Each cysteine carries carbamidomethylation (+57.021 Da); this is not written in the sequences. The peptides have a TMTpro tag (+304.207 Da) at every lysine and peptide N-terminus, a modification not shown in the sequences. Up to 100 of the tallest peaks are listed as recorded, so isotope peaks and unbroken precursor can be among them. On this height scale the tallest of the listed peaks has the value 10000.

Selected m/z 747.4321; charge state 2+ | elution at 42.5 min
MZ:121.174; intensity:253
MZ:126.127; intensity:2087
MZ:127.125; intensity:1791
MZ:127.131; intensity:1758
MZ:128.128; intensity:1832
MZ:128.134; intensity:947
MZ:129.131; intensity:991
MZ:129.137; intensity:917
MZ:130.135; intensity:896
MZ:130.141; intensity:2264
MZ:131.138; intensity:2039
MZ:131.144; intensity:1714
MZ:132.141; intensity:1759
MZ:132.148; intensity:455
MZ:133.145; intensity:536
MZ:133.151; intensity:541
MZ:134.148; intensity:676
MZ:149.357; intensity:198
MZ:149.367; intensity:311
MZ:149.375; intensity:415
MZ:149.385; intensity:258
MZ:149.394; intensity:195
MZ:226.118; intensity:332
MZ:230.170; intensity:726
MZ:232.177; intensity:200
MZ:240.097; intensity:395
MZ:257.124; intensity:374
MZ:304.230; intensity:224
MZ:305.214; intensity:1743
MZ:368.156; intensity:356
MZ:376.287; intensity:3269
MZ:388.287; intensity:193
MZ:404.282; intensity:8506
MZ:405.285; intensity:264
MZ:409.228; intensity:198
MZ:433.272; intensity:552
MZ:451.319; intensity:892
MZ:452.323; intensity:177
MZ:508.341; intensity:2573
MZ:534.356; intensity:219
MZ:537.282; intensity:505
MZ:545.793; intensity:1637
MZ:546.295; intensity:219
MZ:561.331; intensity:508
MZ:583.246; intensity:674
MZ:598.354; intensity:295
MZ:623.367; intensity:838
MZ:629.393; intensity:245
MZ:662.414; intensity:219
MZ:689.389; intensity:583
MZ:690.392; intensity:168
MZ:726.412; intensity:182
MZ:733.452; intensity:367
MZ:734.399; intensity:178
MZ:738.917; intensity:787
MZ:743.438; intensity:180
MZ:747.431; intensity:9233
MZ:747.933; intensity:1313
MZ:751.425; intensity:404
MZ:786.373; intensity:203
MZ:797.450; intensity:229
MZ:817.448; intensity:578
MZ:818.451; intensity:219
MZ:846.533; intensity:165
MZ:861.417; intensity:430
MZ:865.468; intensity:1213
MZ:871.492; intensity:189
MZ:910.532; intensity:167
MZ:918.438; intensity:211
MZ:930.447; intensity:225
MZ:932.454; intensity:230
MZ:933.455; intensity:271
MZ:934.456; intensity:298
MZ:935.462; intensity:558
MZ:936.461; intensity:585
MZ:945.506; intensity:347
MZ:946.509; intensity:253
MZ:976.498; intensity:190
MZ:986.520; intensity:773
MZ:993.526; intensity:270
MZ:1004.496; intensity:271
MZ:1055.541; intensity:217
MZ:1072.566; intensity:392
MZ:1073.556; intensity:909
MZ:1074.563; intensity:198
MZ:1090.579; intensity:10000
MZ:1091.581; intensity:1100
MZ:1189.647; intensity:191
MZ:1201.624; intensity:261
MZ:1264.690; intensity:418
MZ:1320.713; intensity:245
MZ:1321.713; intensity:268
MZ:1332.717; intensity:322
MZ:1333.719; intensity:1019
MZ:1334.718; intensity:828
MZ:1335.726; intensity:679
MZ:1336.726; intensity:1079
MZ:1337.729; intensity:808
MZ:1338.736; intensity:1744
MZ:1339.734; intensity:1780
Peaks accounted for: 126.13 [reporter ion]; 127.13 [reporter ion]; 127.13 [reporter ion]; 128.13 [reporter ion]; 128.13 [reporter ion]; 129.13 [reporter ion]; 129.14 [reporter ion]; 130.14 [reporter ion]; 130.14 [reporter ion]; 131.14 [reporter ion]; 131.14 [reporter ion]; 132.14 [reporter ion]; 132.15 [reporter ion]; 133.15 [reporter ion]; 133.15 [reporter ion]; 134.15 [reporter ion]; 226.12 [internal PQ]; 305.21 [cleaved tag]; 376.29 [a1]; 404.28 [b1]; 405.29 [b1 iso1]; 451.32 [y1]; 452.32 [y1 iso1]; 508.34 [y2]; 537.28 [y7-17^2]; 545.79 [y7^2]; 546.30 [y7^2 iso1]; 583.25 [internal PQNQN(+0.98)]; 623.37 [y3]; 629.39 [b3]; 726.41 [b4-17]; 734.40 [y4-17]; 738.92 [precursor-17^2]; 743.44 [b4]; 747.43 [precursor^2]; 747.93 [precursor^2 iso1]; 751.43 [y4]; 865.47 [y5]; 871.49 [b5]; 976.50 [y6-17]; 986.52 [b6]; 993.53 [y6]; 1073.56 [y7-17]; 1074.56 [y7-17 iso1]; 1090.58 [y7]; 1091.58 [y7 iso1]
Candidate sequences:
#1 VPQNQN(+0.98)GK: very high
Modified residues: deamidation on N6 | Calculated mass: 1492.8495 Da | Intensity explained: 76% | From protein: Nucleolin (NCL, P19338) | Protein positions: 514-521 | Precursor neutral mass: 1492.850 Da

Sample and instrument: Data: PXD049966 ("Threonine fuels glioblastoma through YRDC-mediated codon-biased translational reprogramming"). The sample was obtained from Homo sapiens. Sample conditions: strain: GSC456; material: glioblastoma stem cells; health: glioblastoma; fraction: 04. Proteolysis: trypsin. The instrument in this experiment was Orbitrap Fusion Lumos; ions were fragmented by HCD.